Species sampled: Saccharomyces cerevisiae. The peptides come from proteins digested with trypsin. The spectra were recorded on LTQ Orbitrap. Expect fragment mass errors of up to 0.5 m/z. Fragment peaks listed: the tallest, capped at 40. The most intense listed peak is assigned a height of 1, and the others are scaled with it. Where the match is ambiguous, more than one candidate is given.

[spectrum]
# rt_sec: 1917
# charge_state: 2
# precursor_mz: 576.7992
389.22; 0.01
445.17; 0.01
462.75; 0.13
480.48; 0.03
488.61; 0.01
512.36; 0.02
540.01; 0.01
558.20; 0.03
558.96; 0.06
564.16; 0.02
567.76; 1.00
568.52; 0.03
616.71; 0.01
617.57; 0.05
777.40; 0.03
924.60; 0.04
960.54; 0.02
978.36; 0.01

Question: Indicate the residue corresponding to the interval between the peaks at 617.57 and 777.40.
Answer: The difference is 159.83, which corresponds to cysteine (C) with carbamidomethylation, residue mass 160.03.

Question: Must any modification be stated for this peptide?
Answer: Yes, specifically carbamidomethylation on C4 and a heavy SILAC label on R9.

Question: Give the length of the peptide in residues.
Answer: 9 residues long.

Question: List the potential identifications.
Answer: EVFC[Carbamidomethyl]HSLVR[Label:13C(6)]
Conf.: 0.99

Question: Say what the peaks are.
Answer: 480.48 y(4) | 617.57 y(5) | 777.40 y(6) | 924.60 y(7) | 462.75 y(7)(2+) | 512.36 y(8)(2+) | 567.76 parent-18(2+)